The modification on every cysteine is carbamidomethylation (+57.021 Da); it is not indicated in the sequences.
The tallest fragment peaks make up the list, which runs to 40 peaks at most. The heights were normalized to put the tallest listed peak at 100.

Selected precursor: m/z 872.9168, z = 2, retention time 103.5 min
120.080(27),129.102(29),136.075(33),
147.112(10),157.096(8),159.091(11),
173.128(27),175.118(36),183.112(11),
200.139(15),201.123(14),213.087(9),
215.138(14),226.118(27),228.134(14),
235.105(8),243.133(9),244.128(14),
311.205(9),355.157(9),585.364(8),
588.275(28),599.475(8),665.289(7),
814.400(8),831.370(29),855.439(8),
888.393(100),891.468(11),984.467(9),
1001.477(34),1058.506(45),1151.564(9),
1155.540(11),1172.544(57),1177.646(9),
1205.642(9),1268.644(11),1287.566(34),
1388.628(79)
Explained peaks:
mz,ion
129.102,a2
136.075,immonium Y
157.096,b2
159.091,immonium W
173.128,int. SI-CO
175.118,y1
183.112,int. SI-H2O
201.123,int. SI
215.138,int. IT
226.118,b3-H2O
228.134,int. GLG
244.128,b3
588.275,y4
831.370,y6
888.393,y7
1001.477,y8
1058.506,y9
1172.544,y10
1287.566,y11
1388.628,y12
Likeliest peptide: VGSITDNGLGGWYSYR (confident)
Modifications: none
Molecular formula: C78H113N21O25
Error: -1.5 ppm
Backbone bonds with an ion: 11 of 15
Stretches of unproven order: V1-G2, G11-W12, Y13-Y15

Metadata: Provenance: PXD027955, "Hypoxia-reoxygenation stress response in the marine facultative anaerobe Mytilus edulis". Organism(s): Mytilus edulis. Peptides were generated by digestion with trypsin. MS/MS acquired on Q Exactive.